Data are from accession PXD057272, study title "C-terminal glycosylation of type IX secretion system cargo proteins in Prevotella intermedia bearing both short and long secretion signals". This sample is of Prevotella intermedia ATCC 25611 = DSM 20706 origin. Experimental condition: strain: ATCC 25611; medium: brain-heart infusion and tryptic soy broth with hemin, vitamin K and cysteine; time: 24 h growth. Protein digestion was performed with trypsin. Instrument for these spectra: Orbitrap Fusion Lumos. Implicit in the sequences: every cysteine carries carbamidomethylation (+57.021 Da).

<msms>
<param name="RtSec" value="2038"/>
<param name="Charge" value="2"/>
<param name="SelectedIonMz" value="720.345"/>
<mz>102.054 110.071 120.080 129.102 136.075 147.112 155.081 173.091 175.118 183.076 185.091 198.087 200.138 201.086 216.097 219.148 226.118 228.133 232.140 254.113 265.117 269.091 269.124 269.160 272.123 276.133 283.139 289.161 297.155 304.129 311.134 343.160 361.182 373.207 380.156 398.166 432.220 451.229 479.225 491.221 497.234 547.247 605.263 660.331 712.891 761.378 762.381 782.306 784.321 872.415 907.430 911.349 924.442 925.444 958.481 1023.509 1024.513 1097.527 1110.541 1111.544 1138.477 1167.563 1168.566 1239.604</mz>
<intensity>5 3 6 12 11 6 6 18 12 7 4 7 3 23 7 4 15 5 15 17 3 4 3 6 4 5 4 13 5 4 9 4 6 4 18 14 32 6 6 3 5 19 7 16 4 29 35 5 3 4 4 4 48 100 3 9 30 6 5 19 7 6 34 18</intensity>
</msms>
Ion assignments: 129.102 is y1-H2O | 147.112 is y1 | 120.080 is Imm-F | 1097.527 is y9 | 228.133 is b2 | 872.415 is y7 | 343.160 is b3 | 200.138 is a2
Candidate peptides:
  INDPQTFW[Oxidation]STSK	unlikely, 25%
Measured neutral mass: 1438.675 Da